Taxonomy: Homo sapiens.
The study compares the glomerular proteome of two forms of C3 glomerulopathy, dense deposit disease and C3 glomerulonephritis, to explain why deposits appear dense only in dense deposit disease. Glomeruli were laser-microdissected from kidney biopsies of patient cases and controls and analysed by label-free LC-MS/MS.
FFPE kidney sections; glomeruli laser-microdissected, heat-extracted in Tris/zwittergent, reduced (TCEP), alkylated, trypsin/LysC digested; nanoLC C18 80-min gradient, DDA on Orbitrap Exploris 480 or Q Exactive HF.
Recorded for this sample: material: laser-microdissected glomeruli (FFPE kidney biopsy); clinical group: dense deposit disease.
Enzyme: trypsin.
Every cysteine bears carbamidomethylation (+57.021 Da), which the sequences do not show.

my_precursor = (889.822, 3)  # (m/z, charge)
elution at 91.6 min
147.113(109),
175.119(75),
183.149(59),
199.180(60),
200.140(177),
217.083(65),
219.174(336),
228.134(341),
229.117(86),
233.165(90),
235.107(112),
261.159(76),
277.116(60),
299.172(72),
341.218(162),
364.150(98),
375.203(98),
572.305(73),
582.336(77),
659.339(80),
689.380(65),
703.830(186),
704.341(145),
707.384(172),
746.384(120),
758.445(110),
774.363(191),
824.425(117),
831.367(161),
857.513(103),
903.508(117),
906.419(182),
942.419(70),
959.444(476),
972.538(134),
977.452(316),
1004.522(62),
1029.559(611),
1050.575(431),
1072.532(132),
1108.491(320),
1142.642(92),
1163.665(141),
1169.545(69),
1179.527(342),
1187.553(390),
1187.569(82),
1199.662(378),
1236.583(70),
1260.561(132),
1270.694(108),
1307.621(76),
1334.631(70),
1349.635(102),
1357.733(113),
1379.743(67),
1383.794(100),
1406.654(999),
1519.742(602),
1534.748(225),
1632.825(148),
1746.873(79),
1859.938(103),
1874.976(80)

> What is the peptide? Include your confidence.
1. LQQHSIPVFIFSAGIGDVLEEVIR (confidence 99%)

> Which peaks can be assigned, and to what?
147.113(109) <unassigned>,
175.119(75) <y1>,
183.149(59) <unassigned>,
199.180(60) <unassigned>,
200.140(177) <unassigned>,
217.083(65) <unassigned>,
219.174(336) <unassigned>,
228.134(341) <GIG internal>,
229.117(86) <unassigned>,
233.165(90) <unassigned>,
235.107(112) <unassigned>,
261.159(76) <unassigned>,
277.116(60) <unassigned>,
299.172(72) <AGIG internal>,
341.218(162) <unassigned>,
364.150(98) <unassigned>,
375.203(98) <unassigned>,
572.305(73) <unassigned>,
582.336(77) <b10++>,
659.339(80) <unassigned>,
689.380(65) <b6-H2O>,
703.830(186) <unassigned>,
704.341(145) <unassigned>,
707.384(172) <b6>,
746.384(120) <unassigned>,
758.445(110) <y6>,
774.363(191) <unassigned>,
824.425(117) <unassigned>,
831.367(161) <unassigned>,
857.513(103) <y7>,
903.508(117) <b8>,
906.419(182) <unassigned>,
942.419(70) <unassigned>,
959.444(476) <unassigned>,
972.538(134) <y8>,
977.452(316) <unassigned>,
1004.522(62) <unassigned>,
1029.559(611) <y9>,
1050.575(431) <b9>,
1072.532(132) <unassigned>,
1108.491(320) <unassigned>,
1142.642(92) <y10>,
1163.665(141) <b10>,
1169.545(69) <unassigned>,
1179.527(342) <unassigned>,
1187.553(390) <unassigned>,
1187.569(82) <unassigned>,
1199.662(378) <y11>,
1236.583(70) <unassigned>,
1260.561(132) <unassigned>,
1270.694(108) <y12>,
1307.621(76) <unassigned>,
1334.631(70) <unassigned>,
1349.635(102) <unassigned>,
1357.733(113) <y13>,
1379.743(67) <b12-H2O>,
1383.794(100) <unassigned>,
1406.654(999) <unassigned>,
1519.742(602) <unassigned>,
1534.748(225) <unassigned>,
1632.825(148) <unassigned>,
1746.873(79) <unassigned>,
1859.938(103) <unassigned>,
1874.976(80) <unassigned>

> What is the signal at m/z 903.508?
The peak at m/z 903.508 is the ion b8, which here means the first 8 residues (LQQHSIPV), charge 1+.

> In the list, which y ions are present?
y1, y6, y7, y8, y9, y10, y11, y12 and y13.